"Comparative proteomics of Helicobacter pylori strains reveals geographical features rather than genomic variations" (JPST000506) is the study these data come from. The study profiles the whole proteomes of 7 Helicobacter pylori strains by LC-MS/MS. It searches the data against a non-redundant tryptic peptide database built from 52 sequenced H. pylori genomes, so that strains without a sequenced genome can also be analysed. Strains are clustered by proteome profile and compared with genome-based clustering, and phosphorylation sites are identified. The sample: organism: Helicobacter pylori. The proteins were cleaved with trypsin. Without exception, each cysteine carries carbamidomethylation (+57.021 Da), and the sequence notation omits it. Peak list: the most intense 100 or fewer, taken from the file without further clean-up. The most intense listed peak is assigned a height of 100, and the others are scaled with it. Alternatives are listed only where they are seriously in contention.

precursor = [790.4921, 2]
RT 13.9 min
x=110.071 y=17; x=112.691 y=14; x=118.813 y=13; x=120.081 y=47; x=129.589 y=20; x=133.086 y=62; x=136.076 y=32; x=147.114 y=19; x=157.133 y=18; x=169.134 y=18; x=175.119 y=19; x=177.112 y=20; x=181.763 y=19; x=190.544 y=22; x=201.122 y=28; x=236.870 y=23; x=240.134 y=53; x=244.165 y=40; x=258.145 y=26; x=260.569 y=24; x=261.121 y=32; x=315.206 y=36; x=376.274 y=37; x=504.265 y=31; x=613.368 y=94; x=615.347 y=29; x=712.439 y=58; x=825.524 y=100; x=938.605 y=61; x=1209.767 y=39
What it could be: {"ASVLSALLLVGLGAAPK": "99%"}
Modifications: none
Mass error: -0.8 ppm
Intensity explained: 50%
Bonds covered: 9 of 16
Identified fragments: 147.114 [y1]; 240.134 [b3-18]; 244.165 [y2]; 258.145 [b3]; 315.206 [y3]; 613.368 [y7]; 712.439 [y8]; 825.524 [y9]; 938.605 [y10]; 1209.767 [y13]